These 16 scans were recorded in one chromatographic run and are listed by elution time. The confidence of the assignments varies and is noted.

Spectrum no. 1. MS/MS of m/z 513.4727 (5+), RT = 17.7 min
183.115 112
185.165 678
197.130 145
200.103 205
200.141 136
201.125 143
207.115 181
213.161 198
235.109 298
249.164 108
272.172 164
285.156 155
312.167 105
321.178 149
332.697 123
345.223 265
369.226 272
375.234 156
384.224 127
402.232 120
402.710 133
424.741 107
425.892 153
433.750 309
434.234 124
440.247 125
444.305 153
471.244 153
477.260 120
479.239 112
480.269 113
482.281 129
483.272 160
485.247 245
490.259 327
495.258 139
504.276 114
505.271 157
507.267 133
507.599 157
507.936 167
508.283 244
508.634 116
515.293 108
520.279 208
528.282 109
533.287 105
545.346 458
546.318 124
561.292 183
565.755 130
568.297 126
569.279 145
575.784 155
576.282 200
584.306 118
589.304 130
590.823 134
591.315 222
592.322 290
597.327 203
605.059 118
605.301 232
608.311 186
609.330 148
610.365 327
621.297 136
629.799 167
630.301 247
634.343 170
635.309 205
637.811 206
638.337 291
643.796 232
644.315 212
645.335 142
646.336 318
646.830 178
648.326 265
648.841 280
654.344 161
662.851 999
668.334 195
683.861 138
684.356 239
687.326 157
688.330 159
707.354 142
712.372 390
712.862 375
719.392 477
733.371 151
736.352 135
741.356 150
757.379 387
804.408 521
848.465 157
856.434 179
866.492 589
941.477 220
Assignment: unknown

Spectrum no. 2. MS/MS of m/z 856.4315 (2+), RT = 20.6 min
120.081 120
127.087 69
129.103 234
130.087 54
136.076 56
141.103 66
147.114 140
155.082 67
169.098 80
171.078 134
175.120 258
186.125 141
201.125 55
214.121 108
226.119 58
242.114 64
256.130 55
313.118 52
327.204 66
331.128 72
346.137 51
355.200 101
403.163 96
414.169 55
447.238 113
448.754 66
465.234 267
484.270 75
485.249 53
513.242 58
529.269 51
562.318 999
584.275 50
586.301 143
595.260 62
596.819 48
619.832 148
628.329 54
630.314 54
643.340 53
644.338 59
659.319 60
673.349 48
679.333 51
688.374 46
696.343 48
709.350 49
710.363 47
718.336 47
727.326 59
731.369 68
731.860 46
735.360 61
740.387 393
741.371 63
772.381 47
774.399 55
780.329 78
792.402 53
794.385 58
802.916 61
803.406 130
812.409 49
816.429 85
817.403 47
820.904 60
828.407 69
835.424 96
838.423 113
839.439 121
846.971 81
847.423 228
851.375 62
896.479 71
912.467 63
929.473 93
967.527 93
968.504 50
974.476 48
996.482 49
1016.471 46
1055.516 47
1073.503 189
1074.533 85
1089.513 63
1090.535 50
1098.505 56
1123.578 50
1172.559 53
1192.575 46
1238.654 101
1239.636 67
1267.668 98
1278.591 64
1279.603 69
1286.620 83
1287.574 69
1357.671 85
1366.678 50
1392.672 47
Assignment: APSVANVGSH(+57.02)C(+57.02)DLSLK
Confidence: 0.60
Other candidates: APSVANVGSHC(+57.02)D(+57.02)LSLK (0.10); something else (0.30)
Localization is not certain.
Fragment assignments (best match):
147.11: y1
735.36: y6
1016.47: y8
1073.50: y9
1172.56: y10
1286.62: y11
1357.67: y12
679.33: y12^2
772.38: y14^2
820.90: y15^2
169.10: b2
256.13: b3
355.20: b4
129.10: y1-H2O
130.09: y1-NH3
718.34: y6-NH3
812.41: y15-NH3^2
141.10: a2
327.20: a4
847.42: p-H2O^2

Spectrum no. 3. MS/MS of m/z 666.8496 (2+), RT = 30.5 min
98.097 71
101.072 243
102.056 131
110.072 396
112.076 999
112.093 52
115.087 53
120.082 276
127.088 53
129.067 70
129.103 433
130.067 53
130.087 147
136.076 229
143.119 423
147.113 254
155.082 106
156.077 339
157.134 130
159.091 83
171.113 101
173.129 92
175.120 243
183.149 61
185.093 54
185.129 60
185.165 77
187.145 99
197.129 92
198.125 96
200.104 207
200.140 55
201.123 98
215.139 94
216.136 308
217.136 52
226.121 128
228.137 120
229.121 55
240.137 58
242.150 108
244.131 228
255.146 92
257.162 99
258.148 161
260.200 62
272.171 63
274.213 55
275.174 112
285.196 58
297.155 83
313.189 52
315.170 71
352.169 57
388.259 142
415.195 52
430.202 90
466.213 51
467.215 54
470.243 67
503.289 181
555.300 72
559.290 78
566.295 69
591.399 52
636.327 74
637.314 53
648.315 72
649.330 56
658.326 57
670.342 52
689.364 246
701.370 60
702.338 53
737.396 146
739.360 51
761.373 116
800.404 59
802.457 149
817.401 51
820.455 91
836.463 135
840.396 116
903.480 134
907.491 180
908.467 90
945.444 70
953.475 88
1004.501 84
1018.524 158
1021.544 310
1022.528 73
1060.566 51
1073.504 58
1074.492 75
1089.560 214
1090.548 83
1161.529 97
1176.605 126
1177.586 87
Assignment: K(+27.99)SADTLWDIQK
Confidence: 0.85
Other candidates: something else (0.15)
Fragment assignments:
147.11: y1
275.17: y2
388.26: y3
503.29: y4
689.36: y5
802.46: y6
1018.52: y8
1089.56: y9
1176.61: y10
244.13: b2
315.17: b3
430.20: b4
945.44: b8
130.09: y1-NH3
257.16: y2-H2O
258.15: y2-NH3
226.12: b2-H2O
297.16: b3-H2O
129.10: a1
216.14: a2
658.33: p-NH3^2
101.07: Imm-Q
159.09: Imm-W

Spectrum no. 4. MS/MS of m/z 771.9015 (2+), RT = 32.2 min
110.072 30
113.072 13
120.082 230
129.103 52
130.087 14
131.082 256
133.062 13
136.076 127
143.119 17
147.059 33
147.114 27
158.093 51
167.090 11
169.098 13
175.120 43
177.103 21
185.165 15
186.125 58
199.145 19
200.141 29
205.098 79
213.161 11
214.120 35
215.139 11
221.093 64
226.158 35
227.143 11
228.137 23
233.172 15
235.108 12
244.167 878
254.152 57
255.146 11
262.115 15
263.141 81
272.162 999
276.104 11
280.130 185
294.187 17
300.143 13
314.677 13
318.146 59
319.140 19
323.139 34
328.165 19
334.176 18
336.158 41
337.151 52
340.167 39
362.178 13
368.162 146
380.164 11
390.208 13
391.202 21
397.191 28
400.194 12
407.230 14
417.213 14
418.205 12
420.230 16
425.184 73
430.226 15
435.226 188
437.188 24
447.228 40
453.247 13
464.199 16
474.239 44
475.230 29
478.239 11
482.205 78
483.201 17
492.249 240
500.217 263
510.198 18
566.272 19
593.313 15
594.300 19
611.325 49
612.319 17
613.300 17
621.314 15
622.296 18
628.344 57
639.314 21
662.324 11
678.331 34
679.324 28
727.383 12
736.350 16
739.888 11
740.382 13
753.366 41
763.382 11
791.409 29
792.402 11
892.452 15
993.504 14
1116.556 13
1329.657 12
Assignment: no confident match

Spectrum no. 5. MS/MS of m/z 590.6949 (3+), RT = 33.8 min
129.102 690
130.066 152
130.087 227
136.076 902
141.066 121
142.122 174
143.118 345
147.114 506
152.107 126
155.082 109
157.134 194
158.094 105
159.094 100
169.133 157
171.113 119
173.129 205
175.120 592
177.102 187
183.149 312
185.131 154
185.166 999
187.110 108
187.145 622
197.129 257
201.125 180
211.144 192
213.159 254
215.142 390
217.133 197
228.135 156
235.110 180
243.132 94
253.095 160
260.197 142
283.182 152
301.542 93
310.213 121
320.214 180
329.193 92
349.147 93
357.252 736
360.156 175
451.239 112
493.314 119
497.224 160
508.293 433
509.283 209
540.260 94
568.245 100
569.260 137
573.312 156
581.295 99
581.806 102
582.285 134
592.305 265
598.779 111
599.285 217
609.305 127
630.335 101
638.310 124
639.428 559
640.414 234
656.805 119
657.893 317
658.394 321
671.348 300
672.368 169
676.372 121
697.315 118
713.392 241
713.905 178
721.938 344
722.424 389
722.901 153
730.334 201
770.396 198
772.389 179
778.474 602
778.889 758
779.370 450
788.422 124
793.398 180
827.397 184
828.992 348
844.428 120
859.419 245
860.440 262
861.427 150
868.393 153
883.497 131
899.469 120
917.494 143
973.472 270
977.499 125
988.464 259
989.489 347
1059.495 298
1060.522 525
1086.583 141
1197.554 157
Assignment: LTIQGLK(+14.02)DFTPGKPLK
Confidence: 0.30
Other candidates: LTIQGLKD(+14.02)FTPGKPLK (0.10); something else (0.60)
Localization is not certain.
Fragment assignments (best match):
147.11: y1
260.20: y2
357.25: y3
639.43: y6
320.21: y6^2
657.89: y12^2
721.94: y13^2
778.47: y14^2
828.99: y15^2
215.14: b2
129.10: y1-H2O
130.09: y1-NH3
197.13: b2-H2O
310.21: b3-H2O
187.15: a2
493.31: internal-PGKPL
658.39: y12^2 isotope

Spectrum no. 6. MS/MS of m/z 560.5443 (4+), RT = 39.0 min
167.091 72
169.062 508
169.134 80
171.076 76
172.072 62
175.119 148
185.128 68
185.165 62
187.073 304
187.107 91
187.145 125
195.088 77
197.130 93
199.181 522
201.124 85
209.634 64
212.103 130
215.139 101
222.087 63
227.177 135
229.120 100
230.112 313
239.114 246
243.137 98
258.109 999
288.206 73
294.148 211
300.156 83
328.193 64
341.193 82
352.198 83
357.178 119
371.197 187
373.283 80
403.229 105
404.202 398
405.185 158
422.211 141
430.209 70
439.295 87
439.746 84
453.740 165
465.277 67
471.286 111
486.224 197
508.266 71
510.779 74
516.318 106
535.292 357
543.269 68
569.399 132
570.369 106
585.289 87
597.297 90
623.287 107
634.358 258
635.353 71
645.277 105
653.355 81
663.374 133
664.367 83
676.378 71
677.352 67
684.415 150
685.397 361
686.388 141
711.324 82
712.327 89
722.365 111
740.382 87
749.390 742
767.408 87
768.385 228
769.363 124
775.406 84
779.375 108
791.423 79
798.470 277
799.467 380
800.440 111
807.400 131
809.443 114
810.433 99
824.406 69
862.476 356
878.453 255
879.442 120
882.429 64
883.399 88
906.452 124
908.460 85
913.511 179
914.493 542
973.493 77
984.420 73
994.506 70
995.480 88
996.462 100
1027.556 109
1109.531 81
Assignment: LGEHNIE(+14.02)VLEGNEQFINAAK
Confidence: 0.25
Other candidates: LGE(+14.02)HNIEVLEGNEQFINAAK (0.10); something else (0.65)
Localization is not certain.
Fragment assignments (best match):
403.23: y4
516.32: y5
663.37: y6
300.16: b3
807.40: b7
404.20: b7^2
906.45: b8
453.74: b8^2
201.12: y2-NH3

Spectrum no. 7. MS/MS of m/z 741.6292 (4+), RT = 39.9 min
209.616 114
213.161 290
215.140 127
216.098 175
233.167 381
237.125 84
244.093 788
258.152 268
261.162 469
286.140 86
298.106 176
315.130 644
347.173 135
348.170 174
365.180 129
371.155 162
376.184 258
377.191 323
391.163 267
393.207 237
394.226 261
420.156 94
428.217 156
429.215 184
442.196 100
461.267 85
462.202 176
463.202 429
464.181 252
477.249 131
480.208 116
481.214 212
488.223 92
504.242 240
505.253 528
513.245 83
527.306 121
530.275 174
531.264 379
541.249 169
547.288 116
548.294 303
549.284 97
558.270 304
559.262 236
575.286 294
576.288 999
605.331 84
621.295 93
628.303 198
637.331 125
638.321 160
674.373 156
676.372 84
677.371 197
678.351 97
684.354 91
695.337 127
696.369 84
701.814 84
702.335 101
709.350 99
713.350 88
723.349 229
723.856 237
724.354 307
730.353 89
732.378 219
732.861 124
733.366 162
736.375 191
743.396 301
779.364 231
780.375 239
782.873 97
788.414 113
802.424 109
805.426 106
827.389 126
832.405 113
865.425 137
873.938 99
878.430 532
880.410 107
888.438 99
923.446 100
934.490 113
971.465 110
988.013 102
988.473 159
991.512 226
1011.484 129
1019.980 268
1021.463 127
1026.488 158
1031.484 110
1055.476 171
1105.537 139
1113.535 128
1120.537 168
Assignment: VIISAPSADAPMFVM(+15.99)GVNHEK(+14.02)YDNSLK
Confidence: 0.25
Other candidates: VIISAPSADAPMFVM(+15.99)GVNHE(+14.02)KYDNSLK (0.10); something else (0.65)
Localization is not certain.
Fragment assignments (best match):
461.27: y4
576.29: y5
709.35: y12^2
782.87: y13^2
832.41: y14^2
971.47: y16^2
1019.98: y17^2
827.39: y22^3
213.16: b2
559.26: y5-NH3
1011.48: y17-NH3^2

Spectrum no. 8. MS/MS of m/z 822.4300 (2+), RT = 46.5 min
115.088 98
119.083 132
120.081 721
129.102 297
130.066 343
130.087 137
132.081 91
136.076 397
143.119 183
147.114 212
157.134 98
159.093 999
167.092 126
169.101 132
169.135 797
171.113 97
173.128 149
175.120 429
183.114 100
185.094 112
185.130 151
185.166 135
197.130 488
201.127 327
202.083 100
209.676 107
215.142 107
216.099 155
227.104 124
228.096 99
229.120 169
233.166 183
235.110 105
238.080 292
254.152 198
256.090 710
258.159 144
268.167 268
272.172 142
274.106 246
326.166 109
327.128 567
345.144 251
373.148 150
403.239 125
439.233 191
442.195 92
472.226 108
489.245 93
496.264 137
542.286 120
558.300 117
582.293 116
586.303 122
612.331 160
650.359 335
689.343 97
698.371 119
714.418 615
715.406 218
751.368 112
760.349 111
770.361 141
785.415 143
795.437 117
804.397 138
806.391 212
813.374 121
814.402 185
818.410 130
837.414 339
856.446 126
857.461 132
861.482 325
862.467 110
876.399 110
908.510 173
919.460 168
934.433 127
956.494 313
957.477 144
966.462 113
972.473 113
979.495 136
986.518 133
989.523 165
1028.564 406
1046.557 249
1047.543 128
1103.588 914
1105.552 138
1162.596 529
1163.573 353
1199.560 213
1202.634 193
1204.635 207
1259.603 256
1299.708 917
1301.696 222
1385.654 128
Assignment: (+27.99)-GSTAPVGGGAFPTIVER
Confidence: 0.90
Fragment assignments:
175.12: y1
714.42: y6
861.48: y7
989.52: y9
1046.56: y10
1103.59: y11
1202.63: y12
1299.71: y13
650.36: y13^2
274.11: b3
345.14: b4
442.20: b5
1028.56: y10-H2O
256.09: b3-H2O
327.13: b4-H2O
254.15: internal-PVG
268.17: internal-APV
439.23: internal-PVGGGA
120.08: Imm-F

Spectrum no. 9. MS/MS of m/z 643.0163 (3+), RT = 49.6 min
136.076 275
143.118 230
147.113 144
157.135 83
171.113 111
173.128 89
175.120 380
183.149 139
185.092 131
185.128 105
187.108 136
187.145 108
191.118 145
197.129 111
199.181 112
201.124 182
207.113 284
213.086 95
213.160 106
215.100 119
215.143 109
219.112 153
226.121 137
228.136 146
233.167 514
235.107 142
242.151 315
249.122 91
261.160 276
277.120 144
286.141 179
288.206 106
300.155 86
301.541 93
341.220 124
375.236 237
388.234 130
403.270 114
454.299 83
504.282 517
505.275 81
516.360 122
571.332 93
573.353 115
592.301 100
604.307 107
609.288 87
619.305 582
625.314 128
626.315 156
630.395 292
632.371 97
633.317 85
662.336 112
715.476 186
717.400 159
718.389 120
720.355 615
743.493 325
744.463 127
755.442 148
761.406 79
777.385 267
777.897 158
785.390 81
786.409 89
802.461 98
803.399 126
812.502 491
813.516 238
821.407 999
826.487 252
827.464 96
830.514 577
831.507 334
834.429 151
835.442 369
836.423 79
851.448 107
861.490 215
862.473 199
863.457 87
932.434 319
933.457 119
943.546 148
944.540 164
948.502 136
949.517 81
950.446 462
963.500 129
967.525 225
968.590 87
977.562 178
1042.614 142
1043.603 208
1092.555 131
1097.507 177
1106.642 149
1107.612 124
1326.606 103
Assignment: K(+14.02)LFIGGLSFETTDESLR
Confidence: 0.90
Fragment assignments:
175.12: y1
288.21: y2
375.24: y3
504.28: y4
619.31: y5
720.36: y6
821.41: y7
950.45: y8
1097.51: y9
836.42: y15^2
403.27: b3
516.36: b4
630.40: b6
743.49: b7
830.51: b8
977.56: b9
1106.64: b10
803.40: y7-H2O
932.43: y8-H2O
812.50: b8-H2O
228.14: internal-IGG
341.22: internal-IGGL

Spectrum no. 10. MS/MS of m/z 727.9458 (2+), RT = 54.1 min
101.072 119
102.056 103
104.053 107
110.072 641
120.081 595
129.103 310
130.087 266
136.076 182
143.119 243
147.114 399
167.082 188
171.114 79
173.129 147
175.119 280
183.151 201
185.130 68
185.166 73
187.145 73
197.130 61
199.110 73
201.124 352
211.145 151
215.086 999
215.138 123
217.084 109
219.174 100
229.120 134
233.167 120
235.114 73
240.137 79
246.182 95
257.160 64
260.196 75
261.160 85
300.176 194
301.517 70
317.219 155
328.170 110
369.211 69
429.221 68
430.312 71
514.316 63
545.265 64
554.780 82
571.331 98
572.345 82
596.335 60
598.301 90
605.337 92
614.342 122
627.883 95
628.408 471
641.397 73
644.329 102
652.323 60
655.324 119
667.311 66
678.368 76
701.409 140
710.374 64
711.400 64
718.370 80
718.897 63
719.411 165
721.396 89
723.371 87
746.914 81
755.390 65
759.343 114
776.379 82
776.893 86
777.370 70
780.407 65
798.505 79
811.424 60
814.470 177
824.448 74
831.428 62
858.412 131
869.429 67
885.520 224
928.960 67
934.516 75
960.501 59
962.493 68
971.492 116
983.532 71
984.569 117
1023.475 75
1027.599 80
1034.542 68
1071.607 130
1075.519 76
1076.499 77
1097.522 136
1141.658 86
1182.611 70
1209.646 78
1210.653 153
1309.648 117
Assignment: SLLNK(+14.02)AIEAALAAR
Confidence: 0.40
Other candidates: something else (0.60)
Fragment assignments:
175.12: y1
572.35: y6
814.47: y8
885.52: y9
514.32: y10^2
1141.66: y11
571.33: y11^2
627.88: y12^2
201.12: b2
641.40: b6
173.13: a2
719.41: p-NH3^2
102.06: Imm-E

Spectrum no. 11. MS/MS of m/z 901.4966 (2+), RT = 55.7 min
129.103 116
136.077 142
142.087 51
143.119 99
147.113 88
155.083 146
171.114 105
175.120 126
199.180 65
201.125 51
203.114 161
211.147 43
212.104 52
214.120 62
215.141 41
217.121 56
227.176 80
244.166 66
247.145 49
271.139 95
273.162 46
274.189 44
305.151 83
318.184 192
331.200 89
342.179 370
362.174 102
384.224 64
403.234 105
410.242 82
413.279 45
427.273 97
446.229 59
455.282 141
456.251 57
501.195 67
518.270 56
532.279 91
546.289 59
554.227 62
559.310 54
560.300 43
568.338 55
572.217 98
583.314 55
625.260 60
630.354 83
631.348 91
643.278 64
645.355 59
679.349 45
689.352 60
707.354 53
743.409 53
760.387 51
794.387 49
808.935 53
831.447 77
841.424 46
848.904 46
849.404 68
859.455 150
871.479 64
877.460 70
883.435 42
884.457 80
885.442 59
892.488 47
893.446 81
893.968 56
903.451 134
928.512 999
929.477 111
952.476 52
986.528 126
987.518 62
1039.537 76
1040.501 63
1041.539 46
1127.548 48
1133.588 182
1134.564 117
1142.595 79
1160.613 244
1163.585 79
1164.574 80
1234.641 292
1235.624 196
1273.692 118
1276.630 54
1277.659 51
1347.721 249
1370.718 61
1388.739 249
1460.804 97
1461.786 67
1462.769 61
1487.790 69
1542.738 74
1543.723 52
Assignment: AGGK(+27.99)ILTFDQLALDSPK
Confidence: 0.85
Other candidates: something else (0.15)
Fragment assignments:
147.11: y1
244.17: y2
331.20: y3
446.23: y4
559.31: y5
630.35: y6
871.48: y8
986.53: y9
1133.59: y10
1234.64: y11
1347.72: y12
1460.80: y13
808.94: y14^2
342.18: b4
568.34: b6
129.10: y1-H2O
1041.54: b10-H2O
892.49: p-H2O^2
271.14: internal-GGK(+27.99)
384.22: internal-GGK(+27.99)I

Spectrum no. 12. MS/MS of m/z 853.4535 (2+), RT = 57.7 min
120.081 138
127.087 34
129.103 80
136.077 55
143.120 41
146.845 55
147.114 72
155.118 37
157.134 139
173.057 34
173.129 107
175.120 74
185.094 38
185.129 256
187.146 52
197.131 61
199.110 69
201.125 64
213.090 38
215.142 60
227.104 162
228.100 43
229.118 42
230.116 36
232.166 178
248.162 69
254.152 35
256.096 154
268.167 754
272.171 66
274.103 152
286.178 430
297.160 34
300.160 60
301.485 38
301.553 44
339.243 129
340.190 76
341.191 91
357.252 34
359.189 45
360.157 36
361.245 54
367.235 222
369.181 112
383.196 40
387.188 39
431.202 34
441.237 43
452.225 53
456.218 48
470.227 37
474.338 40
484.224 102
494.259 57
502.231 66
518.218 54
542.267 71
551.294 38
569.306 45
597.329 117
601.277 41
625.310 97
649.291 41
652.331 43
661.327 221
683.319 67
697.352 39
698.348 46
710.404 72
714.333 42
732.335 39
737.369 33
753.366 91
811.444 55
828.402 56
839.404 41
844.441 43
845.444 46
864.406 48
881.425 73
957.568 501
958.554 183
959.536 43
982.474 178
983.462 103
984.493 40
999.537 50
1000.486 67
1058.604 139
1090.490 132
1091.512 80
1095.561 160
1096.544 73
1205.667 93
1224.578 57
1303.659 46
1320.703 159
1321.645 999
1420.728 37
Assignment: unknown

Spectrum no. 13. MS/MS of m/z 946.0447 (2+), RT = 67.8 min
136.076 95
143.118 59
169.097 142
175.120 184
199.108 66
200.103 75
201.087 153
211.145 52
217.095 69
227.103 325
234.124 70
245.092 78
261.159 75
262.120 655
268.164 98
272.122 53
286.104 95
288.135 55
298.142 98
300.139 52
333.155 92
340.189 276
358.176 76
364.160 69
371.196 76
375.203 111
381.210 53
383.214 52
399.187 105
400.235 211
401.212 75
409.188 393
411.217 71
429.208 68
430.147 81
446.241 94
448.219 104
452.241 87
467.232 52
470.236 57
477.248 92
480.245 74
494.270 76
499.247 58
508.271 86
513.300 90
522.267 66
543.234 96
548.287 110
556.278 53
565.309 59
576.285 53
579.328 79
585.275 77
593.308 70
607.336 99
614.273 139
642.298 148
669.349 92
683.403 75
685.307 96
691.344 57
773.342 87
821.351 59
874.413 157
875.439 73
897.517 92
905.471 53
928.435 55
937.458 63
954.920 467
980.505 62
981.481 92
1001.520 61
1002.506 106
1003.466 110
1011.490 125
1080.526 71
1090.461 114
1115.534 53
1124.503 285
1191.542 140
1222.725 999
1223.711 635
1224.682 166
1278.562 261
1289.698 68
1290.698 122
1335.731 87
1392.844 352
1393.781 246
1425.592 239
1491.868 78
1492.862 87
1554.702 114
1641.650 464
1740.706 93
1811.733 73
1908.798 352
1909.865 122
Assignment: AEAQVGLPEVTLGLLPGAR
Confidence: 0.40
Other candidates: something else (0.60)
Fragment assignments:
175.12: y1
400.24: y4
1222.73: y12
1392.84: y14
201.09: b2
272.12: b3
499.25: b5
556.28: b6
669.35: b7
1491.87: b15
383.21: y4-NH3
1492.86: b15 isotope

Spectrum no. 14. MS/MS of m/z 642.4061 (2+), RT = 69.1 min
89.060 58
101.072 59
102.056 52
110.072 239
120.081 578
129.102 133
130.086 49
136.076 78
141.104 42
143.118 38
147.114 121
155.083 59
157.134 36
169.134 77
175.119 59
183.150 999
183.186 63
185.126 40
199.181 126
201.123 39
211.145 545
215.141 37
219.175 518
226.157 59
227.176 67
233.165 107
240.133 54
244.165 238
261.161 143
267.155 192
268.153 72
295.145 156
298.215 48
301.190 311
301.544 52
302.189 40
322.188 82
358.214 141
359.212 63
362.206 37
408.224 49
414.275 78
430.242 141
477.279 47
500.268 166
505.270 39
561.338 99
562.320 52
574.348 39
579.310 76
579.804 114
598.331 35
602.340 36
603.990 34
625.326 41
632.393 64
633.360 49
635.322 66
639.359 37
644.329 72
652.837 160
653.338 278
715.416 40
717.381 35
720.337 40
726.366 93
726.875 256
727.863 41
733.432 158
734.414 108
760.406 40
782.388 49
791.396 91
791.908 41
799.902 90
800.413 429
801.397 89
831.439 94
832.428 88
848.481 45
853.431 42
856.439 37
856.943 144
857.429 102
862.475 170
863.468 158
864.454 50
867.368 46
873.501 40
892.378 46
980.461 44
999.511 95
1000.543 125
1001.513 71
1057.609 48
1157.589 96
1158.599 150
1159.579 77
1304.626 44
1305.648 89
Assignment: LIALLE(+57.02)VLSQK
Confidence: 0.40
Other candidates: something else (0.60)
Fragment assignments:
147.11: y1
362.21: y3
574.35: y5
760.41: y6
873.50: y7
1057.61: y9
227.18: b2
298.22: b3
129.10: y1-H2O
130.09: y1-NH3
199.18: a2
101.07: Imm-Q

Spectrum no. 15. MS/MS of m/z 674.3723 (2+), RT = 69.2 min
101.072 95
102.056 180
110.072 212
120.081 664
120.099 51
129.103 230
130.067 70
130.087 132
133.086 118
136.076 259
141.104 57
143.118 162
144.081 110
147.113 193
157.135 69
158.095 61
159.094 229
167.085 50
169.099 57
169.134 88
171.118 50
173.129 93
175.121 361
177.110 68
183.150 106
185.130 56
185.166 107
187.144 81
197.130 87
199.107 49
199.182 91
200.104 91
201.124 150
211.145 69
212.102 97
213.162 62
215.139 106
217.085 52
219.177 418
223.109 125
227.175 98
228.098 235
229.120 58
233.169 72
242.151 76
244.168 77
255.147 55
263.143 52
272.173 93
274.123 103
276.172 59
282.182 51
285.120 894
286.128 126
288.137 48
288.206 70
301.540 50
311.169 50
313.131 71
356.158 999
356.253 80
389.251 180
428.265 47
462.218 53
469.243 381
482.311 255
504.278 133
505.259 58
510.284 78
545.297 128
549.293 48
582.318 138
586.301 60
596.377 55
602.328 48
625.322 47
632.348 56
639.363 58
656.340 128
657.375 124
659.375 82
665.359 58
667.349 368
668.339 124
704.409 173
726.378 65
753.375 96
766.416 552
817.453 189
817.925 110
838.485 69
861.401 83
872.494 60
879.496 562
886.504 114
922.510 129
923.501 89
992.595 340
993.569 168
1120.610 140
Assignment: (+27.99)-GAAGALLVYDITR
Confidence: 0.90
Fragment assignments:
175.12: y1
276.17: y2
389.25: y3
504.28: y4
667.35: y5
766.42: y6
879.50: y7
992.60: y8
228.10: b3
285.12: b4
356.16: b5
469.24: b6
582.32: b7
158.10: y1-NH3
200.10: a3
665.36: p-H2O^2
242.15: internal-GAL
136.08: Imm-Y

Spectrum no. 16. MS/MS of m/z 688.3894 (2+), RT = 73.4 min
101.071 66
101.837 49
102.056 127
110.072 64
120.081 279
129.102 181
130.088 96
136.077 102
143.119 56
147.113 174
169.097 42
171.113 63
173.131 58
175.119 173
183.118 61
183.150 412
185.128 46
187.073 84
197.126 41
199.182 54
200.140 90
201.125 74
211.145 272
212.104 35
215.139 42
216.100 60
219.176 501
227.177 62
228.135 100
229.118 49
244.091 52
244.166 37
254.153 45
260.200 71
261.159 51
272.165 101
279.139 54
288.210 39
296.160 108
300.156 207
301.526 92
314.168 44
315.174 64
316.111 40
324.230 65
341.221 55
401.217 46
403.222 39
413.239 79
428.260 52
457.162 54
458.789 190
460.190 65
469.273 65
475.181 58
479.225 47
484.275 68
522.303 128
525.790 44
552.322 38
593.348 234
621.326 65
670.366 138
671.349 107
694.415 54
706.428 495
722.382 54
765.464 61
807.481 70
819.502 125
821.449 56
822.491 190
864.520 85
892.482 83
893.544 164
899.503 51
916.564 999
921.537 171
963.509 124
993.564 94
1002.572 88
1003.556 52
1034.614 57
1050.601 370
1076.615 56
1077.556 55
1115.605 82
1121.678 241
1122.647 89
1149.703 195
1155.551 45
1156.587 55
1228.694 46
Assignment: (+27.99)-TGIIAAVTAFAANK
Confidence: 0.80
Other candidates: something else (0.20)
Fragment assignments:
147.11: y1
261.16: y2
621.33: y6
722.38: y7
821.45: y8
892.48: y9
963.51: y10
1076.62: y11
187.07: b2
300.16: b3
413.24: b4
484.28: b5
1115.61: b12
129.10: y1-H2O
130.09: y1-NH3
1228.69: y13-H2O
102.06: a1
272.17: a3
120.08: Imm-F

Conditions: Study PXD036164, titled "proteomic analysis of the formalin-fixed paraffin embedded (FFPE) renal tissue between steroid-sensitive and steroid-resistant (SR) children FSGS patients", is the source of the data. Source organism: Homo sapiens. Sample details: material: kidney biopsy, formalin-fixed paraffin-embedded; clinical group: focal segmental glomerulosclerosis (children). Protease for the digest: trypsin. Setup: Q Exactive HF, HCD.